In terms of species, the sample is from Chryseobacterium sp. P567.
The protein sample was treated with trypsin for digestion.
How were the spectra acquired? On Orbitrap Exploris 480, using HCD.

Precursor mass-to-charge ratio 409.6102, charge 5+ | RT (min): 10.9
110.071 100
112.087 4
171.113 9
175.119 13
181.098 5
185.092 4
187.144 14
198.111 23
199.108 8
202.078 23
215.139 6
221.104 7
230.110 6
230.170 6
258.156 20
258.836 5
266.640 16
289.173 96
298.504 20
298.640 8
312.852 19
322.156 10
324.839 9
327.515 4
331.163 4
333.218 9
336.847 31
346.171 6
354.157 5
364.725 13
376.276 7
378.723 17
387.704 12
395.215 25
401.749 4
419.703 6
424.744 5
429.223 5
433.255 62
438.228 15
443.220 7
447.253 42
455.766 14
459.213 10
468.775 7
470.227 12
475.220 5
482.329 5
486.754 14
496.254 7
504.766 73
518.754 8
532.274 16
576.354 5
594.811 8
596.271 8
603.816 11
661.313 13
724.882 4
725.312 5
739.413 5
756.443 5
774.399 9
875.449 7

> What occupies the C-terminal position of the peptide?
R, arginine.

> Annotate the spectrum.
y1 at 175.119; y2 at 322.156; y3 at 459.213; y3^2 at 230.110; y4 at 596.271; y4^2 at 298.640; y5 at 725.312; y6^2 at 419.703; y7^2 at 470.227; y8^2 at 518.754; y8^3 at 346.171; b4 at 756.443; b4^2 at 378.723; b5^2 at 447.253; b5^3 at 298.504; b6^2 at 504.766; b6^3 at 336.847; b8^2 at 603.816; b10^2 at 724.882; y2-64 at 258.156; y3-64 at 395.215; y3-64^2 at 198.111; y4-64 at 532.274; y4-64^2 at 266.640; y5-64 at 661.313; y5-18^2 at 354.157; y6-64 at 774.399; y6-64^2 at 387.704; y7-64 at 875.449; y7-64^2 at 438.228; y8-64^2 at 486.754; b2-17 at 482.329; b4-17 at 739.413; b6-17^2 at 496.254; b8-18^2 at 594.811; int PT-28 at 171.113; int PT-18 at 181.098; int TL-28 at 187.144; int PT at 199.108; int TL at 215.139; Imm-H at 110.071; Imm-R-17 at 112.087; cleaved tag at 230.170

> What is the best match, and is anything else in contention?
- (tmt)-LRPC(cam)HDPTLEHHM(ox)R (0.99)

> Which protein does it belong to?
Phosphatase PAP2 family protein (EU348_09605, A0A411DM35, Chryseobacterium indologenes), residues 84 to 97 (shared; other genes: 2).

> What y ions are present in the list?
y1, y2, y3, y4, y5, y6, y7 and y8.